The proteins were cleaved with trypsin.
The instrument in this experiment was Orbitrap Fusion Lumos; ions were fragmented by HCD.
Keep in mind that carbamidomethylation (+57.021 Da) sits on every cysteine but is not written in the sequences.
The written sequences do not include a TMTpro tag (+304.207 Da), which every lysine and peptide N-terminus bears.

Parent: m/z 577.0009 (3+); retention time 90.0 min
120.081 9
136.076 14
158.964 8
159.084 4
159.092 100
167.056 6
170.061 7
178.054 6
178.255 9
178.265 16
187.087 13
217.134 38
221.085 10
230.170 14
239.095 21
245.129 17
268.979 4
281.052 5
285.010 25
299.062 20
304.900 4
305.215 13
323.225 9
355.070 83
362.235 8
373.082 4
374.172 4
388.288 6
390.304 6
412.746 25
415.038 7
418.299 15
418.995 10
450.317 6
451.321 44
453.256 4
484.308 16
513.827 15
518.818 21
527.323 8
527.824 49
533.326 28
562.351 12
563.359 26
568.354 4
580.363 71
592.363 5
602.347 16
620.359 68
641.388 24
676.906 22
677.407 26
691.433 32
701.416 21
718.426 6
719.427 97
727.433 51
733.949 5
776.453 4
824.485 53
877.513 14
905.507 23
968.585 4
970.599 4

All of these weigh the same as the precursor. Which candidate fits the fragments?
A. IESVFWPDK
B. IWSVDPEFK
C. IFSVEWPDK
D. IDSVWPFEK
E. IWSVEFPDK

Best fit: D
Matched fragment ions of the b and y series: 2 for A, 6 for B, 2 for C, 10 for D and 2 for E.

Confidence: 0.99
Fragment assignments: 120.081: imm(F), 159.092: imm(W), 217.134: internal-PF-CO, 245.129: internal-PF, 305.215: tag ion, 374.172: internal-PFE, 390.304: a1, 412.746: y4++, 418.299: b1, 451.321: y1, 533.326: b2, 562.351: y2-H2O, 580.363: y2, 592.363: a3, 602.347: b3-H2O, 620.359: b3, 691.433: a4, 701.416: b4-H2O, 719.427: b4, 727.433: y3, 824.485: y4, 877.513: a5, 905.507: b5